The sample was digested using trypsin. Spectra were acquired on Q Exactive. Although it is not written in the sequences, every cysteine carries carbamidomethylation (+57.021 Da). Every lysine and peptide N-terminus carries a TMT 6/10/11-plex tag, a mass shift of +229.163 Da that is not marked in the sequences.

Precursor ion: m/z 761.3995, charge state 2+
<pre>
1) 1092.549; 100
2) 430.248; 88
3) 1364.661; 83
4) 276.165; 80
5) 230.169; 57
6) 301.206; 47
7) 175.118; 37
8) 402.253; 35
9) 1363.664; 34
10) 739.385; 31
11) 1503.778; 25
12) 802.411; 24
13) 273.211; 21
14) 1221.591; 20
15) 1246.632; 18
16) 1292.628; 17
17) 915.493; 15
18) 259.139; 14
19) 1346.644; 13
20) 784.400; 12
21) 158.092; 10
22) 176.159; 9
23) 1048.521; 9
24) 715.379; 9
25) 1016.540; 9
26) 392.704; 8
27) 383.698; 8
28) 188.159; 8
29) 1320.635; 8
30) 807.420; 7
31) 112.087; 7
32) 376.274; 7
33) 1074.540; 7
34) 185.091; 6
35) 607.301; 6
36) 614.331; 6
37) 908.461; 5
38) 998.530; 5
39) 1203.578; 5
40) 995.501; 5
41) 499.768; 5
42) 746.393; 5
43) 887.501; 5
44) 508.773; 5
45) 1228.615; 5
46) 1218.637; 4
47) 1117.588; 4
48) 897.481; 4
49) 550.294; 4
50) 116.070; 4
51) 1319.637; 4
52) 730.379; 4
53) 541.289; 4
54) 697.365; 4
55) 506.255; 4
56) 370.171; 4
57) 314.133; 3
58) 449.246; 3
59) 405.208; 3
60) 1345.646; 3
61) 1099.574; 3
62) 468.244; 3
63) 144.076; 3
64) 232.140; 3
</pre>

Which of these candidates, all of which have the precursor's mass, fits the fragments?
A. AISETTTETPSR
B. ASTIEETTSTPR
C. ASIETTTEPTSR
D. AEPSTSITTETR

Final answer: D, AEPSTSITTETR.

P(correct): 0.99
Ions assigned:
| m/z | ion |
|---|---|
| 112.087 | imm. R-NH3 |
| 158.092 | y1-NH3 |
| 175.118 | y1 |
| 185.091 | int PS |
| 230.169 | intact tag |
| 259.139 | y2-NH3 |
| 273.211 | a1 |
| 276.165 | y2 |
| 301.206 | b1 |
| 314.133 | int EPS |
| 402.253 | a2 |
| 405.208 | y3 |
| 430.248 | b2 |
| 506.255 | y4 |
| 607.301 | y5 |
| 614.331 | b4 |
| 697.365 | b5-H2O |
| 715.379 | b5 |
| 784.400 | b6-H2O |
| 802.411 | b6 |
| 807.420 | y7 |
| 887.501 | a7 |
| 897.481 | b7-H2O |
| 908.461 | y8 |
| 915.493 | b7 |
| 995.501 | y9 |
| 998.530 | b8-H2O |
| 1016.540 | b8 |
| 1074.540 | y10-H2O |
| 1092.549 | y10 |
| 1099.574 | b9-H2O |
| 1117.588 | b9 |
| 1203.578 | y11-H2O |
| 1218.637 | a10 |
| 1221.591 | y11 |
| 1228.615 | b10-H2O |
| 1246.632 | b10 |